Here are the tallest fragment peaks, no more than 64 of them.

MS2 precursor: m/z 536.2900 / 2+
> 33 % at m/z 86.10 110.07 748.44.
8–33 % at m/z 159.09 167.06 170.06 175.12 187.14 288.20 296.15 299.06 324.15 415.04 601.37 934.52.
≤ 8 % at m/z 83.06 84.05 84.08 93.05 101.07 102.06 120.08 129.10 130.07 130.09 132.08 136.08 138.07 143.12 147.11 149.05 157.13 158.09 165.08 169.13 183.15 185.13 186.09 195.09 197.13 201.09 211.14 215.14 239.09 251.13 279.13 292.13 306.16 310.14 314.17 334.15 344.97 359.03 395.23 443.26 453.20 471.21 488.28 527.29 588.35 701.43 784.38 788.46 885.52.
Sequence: HWFLAELR
Estimated confidence: 99%
Theoretical neutral mass: 1070.5661 Da
Error: -0.7 ppm
Cleavages seen: 6 of 7
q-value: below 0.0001
Observed mass: 1070.565 Da
Residues the ladder does not order: A5-E6
Ion assignments:
110.07: immonium H
748.44: y6
86.10: immonium L/I
296.15: a2
324.15: b2
934.52: y7
288.20: y2
159.09: immonium W
175.12: y1
601.37: y5
120.08: immonium F
488.28: y4
306.16: internal WF-CO
157.13: internal LA-CO
158.09: y1-NH3
185.13: internal LA
84.05: immonium E-H2O
453.20: b3-H2O
784.38: b6
314.17: internal LAE
102.06: immonium E
471.21: b3
334.15: internal WF
527.29: p-H2O^2
201.09: internal AE

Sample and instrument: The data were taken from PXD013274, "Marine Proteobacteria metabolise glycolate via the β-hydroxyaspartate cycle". The origin of the sample is Paracoccus denitrificans PD1222. Conditions of this sample: strain: PD1222; material: cells; time: mid-exponential phase; extract: SDS lysate, tryptic peptides (SP3). Digested with trypsin. The experiment used Q Exactive as its mass spectrometer.